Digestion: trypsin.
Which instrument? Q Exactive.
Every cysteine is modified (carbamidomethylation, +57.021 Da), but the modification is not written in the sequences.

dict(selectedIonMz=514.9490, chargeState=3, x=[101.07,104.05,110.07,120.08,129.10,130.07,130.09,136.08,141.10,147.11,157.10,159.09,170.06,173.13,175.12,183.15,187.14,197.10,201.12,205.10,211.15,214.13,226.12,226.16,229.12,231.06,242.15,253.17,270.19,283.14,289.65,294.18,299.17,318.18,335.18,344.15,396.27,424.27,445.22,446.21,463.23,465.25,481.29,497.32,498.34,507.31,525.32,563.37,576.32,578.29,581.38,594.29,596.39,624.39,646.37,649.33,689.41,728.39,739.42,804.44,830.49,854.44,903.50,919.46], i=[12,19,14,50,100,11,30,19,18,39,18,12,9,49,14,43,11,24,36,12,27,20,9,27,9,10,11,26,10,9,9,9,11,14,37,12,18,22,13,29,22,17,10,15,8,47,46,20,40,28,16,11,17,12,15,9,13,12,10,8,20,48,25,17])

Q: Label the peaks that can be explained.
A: y1 (147.11) | y3 (335.18) | y4 (463.23) | y5 (576.32) | y6 (689.41) | y7 (804.44) | y8 (919.46) | b2 (214.13) | b4 (424.27) | b5 (525.32) | b6 (624.39) | b7 (739.42) | b8 (854.44) | y1-H2O (129.10) | y1-NH3 (130.09) | y4-H2O (445.22) | y4-NH3 (446.21) | b2-NH3 (197.10) | b5-H2O (507.31) | a4 (396.27) | a5 (497.32) | a6 (596.39) | LQG internal (299.17) | DDL internal (344.15) | imm(Q) (101.07) | imm(M) (104.05)

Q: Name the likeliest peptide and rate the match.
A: {"GRPITVDDLLQGMK": 0.99}